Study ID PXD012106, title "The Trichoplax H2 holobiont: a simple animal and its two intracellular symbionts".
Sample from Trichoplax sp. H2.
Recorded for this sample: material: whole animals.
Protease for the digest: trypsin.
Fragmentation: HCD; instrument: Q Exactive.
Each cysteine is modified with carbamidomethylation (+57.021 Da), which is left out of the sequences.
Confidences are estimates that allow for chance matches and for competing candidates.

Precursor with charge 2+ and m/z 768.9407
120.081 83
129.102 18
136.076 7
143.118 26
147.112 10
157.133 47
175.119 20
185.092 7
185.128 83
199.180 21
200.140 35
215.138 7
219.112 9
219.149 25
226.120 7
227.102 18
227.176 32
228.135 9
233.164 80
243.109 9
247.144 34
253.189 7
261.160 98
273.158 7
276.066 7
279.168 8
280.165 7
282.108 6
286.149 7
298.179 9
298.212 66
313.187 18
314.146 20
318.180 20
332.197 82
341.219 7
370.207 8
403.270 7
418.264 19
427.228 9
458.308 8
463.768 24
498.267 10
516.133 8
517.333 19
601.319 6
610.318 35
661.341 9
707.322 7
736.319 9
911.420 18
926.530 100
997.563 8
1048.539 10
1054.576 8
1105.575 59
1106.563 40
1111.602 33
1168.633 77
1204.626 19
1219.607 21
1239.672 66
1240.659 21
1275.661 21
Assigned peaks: y1 175.12; y4 458.31; y8 926.53; y8 2+ 463.77; y9 997.56; y10 1054.58; y11 1111.60; y12 1168.63; y13 1239.67; b2 185.13; b3 298.21; a2 157.13; internal-GAP 226.12; internal-AGGG 243.11
Leading candidate: ALIAGGGAPEIEVALR (secure)
Calculated monoisotopic mass: 1535.8671 Da | Precursor mass error: -0.2 ppm | Bond coverage: 9 of 15 | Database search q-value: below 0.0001 | Protein match: T-complex protein 1 subunit delta (TRIADDRAFT_63418, B3SAB2) | Residues: 413-428 | Neutral mass: 1535.867 Da | Order not fixed by the main ion series: A1-L2, P9-E12, V13-L15
Probably mixed in: IFAVGSEDSIVTGLK/2 at m/z 768.42, with y1 147.11; b2 261.16; b3 332.20; y4 418.26; y5 517.33; y11 1105.58